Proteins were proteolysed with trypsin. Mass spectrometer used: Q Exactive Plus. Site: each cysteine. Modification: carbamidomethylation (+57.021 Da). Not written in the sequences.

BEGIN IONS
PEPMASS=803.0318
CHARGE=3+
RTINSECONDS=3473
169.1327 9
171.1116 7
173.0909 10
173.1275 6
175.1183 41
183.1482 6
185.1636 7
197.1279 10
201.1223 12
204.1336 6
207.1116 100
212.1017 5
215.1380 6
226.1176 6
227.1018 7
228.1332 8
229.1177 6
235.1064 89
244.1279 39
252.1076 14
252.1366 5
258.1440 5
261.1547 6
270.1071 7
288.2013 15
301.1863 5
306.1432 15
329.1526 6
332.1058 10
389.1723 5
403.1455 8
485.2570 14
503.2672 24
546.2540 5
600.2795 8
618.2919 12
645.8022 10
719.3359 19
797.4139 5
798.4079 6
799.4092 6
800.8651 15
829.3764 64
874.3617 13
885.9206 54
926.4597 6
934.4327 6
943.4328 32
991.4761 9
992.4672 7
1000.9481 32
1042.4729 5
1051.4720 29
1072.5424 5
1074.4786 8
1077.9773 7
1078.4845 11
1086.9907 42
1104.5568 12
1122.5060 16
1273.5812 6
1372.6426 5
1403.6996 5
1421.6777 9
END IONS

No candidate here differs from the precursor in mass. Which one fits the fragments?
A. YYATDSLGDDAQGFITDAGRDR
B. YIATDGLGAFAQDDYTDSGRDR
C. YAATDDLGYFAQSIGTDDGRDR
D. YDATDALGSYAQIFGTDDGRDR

YAATDDLGYFAQSIGTDDGRDR, listed as C. Matches among the b and y ions: 5 for A, 4 for B, 17 for C and 8 for D.

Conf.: high, 99%
Assignments:
175.1183,y1 +R
503.2672,y4 +GRD
252.1366,y4++
618.2919,y5 +D
546.2540,y10++
645.8022,y12++ +AQ
719.3359,y13++ +F
800.8651,y14++ +Y
829.3764,y15++ +G
885.9206,y16++ +L
943.4328,y17++ +D
1000.9481,y18++ +D
1051.4720,y19++ +T
1086.9907,y20++ +A
1122.5060,y21++ +A
235.1064,b2 +YA
306.1432,b3 +A
485.2570,y4-H2O
600.2795,y5-H2O
874.3617,y8-NH3
1074.4786,y10-NH3
1273.5812,y12-NH3
934.4327,y17-H2O++
1042.4729,y19-H2O++
1077.9773,y20-H2O++
1078.4845,y20-NH3++
207.1116,a2
171.1116,internal LG
173.0909,internal AT
173.1275,internal SI-CO
201.1223,internal SI
226.1176,internal AAT-H2O
229.1177,internal DL
244.1279,internal AAT
258.1440,internal SIG
329.1526,internal DGR
332.1058,internal TDD
403.1455,internal ATDD